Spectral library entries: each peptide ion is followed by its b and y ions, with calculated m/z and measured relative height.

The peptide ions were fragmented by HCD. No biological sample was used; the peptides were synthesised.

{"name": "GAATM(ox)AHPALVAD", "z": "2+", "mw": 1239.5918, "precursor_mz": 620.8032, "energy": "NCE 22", "moz": [129.066, 134.045, 200.103, 205.082, 301.151, 304.150, 417.234, 448.186, 469.232, 518.766, 521.255, 554.284, 556.774, 585.324, 592.292, 656.282, 722.383, 793.420, 824.372, 937.456, 940.456, 1036.524, 1041.503, 1107.562, 1112.541], "h": [4, 14, 7, 90, 7, 21, 4, 4, 22, 100, 7, 81, 8, 8, 4, 14, 3, 7, 8, 47, 6, 92, 8, 6, 3], "annotation": ["b2", "y1", "b3", "y2", "b4", "y3", "y4", "b5", "b10++", "b11++", "y10++", "b12++", "y11++", "y6", "y12++", "b7", "y7", "y8", "b9", "b10", "y9", "b11", "y10", "b12", "y11"]}

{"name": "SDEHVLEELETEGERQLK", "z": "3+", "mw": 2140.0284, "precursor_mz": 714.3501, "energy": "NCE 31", "moz": [147.113, 203.066, 365.714, 469.168, 480.759, 545.280, 568.236, 601.822, 666.344, 681.320, 730.421, 730.865, 787.407, 810.363, 836.941, 859.463, 905.471, 939.405, 960.511, 1052.490, 1089.553, 1202.638, 1331.680], "h": [76, 19, 19, 66, 27, 18, 51, 26, 20, 37, 77, 28, 100, 32, 69, 31, 22, 74, 78, 36, 37, 25, 17], "annotation": ["y1", "b2", "y6++", "b4", "y8++", "y9++", "b5", "y10++", "y11++", "b6", "y6", "y12++", "y13++", "b7", "y14++", "y7", "y15++", "b8", "y8", "b9", "y9", "y10", "y11"]}

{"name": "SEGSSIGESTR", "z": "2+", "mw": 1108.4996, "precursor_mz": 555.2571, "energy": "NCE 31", "moz": [175.119, 217.082, 274.103, 276.167, 361.135, 363.199, 448.167, 492.241, 549.263, 561.251, 662.347, 749.379, 836.411, 893.432], "h": [3, 43, 11, 3, 5, 11, 2, 6, 61, 1, 24, 32, 17, 100], "annotation": ["y1", "b2", "b3", "y2", "b4", "y3", "b5", "y4", "y5", "b6", "y6", "y7", "y8", "y9"]}

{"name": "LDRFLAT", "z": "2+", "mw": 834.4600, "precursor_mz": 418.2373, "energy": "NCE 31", "moz": [120.066, 191.103, 229.118, 385.219, 532.288, 607.356, 645.372, 716.409, 722.383], "h": [100, 21, 2, 44, 52, 12, 83, 58, 27], "annotation": ["y1", "y2", "b2", "b3", "b4", "y5", "b5", "b6", "y6"]}

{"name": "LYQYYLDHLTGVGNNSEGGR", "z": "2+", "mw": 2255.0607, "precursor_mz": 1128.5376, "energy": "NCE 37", "moz": [175.119, 277.155, 289.162, 405.213, 505.237, 568.277, 619.279, 733.322, 790.344, 889.412, 946.434, 990.464, 1047.481, 1096.510, 1160.565, 1297.624, 1412.651, 1525.735, 1688.799], "h": [15, 31, 25, 49, 8, 15, 7, 6, 34, 9, 45, 6, 100, 10, 49, 75, 32, 20, 14], "annotation": ["y1", "b2", "y3", "b3", "y5", "b4", "y6", "y7", "y8", "y9", "y10", "y18++", "y11", "b8", "y12", "y13", "y14", "y15", "y16"]}

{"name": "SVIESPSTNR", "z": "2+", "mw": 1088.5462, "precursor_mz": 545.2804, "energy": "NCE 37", "moz": [175.119, 187.108, 287.651, 289.162, 300.192, 331.167, 390.210, 429.234, 477.242, 574.294, 661.326, 790.369, 903.453], "h": [12, 46, 9, 3, 10, 4, 4, 2, 10, 68, 100, 80, 53], "annotation": ["y1", "b2", "y5++", "y2", "b3", "y6++", "y3", "b4", "y4", "y5", "y6", "y7", "y8"]}

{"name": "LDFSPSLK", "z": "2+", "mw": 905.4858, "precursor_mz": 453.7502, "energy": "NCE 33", "moz": [147.113, 222.644, 229.118, 260.197, 347.229, 376.187, 444.282, 531.314, 647.304, 678.382, 793.409], "h": [11, 1, 33, 16, 11, 1, 100, 39, 1, 61, 63], "annotation": ["y1", "y4++", "b2", "y2", "y3", "b3", "y4", "y5", "b6", "y6", "y7"]}

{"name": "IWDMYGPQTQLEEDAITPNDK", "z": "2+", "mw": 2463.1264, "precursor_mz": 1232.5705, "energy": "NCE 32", "moz": [147.113, 262.140, 300.171, 376.183, 415.198, 473.235, 546.238, 574.283, 687.367, 709.301, 737.357, 758.404, 766.323, 849.913, 873.431, 959.955, 991.434, 1002.474, 1092.482, 1131.516, 1244.600, 1372.659, 1473.707, 1601.765, 1698.818, 1755.840, 1918.903], "h": [3, 9, 14, 11, 82, 100, 6, 65, 8, 6, 2, 18, 5, 7, 8, 2, 2, 11, 2, 17, 17, 7, 14, 2, 14, 25, 5], "annotation": ["y1", "y2", "b2", "y3", "b3", "y4", "b4", "y5", "y6", "b5", "y13++", "y7", "b6", "y15++", "y8", "y17++", "b8", "y9", "b9", "y10", "y11", "y12", "y13", "y14", "y15", "y16", "y17"]}